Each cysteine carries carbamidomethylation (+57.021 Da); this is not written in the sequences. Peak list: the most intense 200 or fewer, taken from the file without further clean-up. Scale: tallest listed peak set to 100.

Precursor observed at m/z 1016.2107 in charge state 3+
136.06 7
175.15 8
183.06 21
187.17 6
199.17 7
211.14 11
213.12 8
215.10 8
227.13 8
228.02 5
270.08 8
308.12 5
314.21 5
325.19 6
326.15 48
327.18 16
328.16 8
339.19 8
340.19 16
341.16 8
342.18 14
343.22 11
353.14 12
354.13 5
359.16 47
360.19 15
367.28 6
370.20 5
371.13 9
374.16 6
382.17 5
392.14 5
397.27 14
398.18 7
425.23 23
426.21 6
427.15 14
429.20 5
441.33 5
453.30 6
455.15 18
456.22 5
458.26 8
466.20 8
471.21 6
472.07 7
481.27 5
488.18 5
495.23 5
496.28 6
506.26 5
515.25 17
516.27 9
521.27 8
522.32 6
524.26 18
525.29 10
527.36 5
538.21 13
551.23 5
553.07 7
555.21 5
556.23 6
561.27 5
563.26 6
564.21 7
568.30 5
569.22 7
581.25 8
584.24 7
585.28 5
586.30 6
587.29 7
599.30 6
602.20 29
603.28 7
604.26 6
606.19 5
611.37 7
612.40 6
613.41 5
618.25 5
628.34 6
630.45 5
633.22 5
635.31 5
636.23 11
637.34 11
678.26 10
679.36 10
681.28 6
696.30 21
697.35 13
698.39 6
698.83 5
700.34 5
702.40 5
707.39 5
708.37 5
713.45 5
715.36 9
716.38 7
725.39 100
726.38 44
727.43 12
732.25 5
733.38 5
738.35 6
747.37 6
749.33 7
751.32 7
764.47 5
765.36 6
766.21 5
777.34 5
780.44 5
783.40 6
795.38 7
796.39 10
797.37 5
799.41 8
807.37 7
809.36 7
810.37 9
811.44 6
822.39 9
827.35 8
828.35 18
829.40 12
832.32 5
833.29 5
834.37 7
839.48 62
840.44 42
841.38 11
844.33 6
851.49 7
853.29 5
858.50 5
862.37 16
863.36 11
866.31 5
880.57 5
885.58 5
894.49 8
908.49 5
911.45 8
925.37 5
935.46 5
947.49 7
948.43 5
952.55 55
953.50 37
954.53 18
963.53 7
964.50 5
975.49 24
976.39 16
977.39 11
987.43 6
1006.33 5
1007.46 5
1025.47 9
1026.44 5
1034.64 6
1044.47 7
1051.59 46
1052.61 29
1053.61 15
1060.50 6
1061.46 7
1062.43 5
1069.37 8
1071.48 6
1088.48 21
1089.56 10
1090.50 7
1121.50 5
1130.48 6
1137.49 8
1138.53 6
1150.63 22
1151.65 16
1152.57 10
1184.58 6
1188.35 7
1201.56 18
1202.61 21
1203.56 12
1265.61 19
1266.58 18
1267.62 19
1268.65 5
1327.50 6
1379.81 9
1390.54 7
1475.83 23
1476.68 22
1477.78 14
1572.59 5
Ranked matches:
- ILPIEDM[+15.9949]PYLPDGTPIDVVLNPLGVPSR: 90%
- ILP[+15.9949]IEDMPYLPDGTPIDVVLNPLGVPSR: 5%
Localization is not certain.
Molecular formula: C139H224N32O42S
Calculated monoisotopic mass: 3045.6097 Da
Mass error: +0.2 ppm
Intensity explained: 37%
Bonds covered: 18 of 27
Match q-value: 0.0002
From protein: DNA-directed RNA polymerase subunit beta (rpoB, Q110H1)
Position in protein: 838-865
Taxon: Trichodesmium erythraeum
Observed mass: 3045.610 Da
Fragment annotation (top candidate): 175.15 y1, 359.16 y3, 458.26 y4, 515.25 y5, 628.34 y6, 725.39 y7, 839.48 y8, 952.55 y9, 1051.59 y10, 1150.63 y11, 1265.61 y12, 1475.83 y14, 738.35 y14^2+, 227.13 b2, 681.28 b6, 828.35 b7, 925.37 b8, 1088.48 b9, 1201.56 b10, 342.18 y3-NH3, 822.39 y8-NH3, 810.37 b7-H2O, 199.17 a2, 136.06 imm(Y), 360.19 y3 isotope, 726.38 y7 isotope, 811.44 b7-H2O isotope, 829.40 b7 isotope, 840.44 y8 isotope, 953.50 y9 isotope, 1052.61 y10 isotope, 1089.56 b9 isotope, 1151.65 y11 isotope, 1266.58 y12 isotope, 1476.68 y14 isotope

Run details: The biological material was derived from Trichodesmium erythraeum IMS101. Experimental condition: strain: IMS101. Digestion: trypsin. Spectrometer: Orbitrap Fusion. MS2 resolution: low (0.5 m/z tolerance).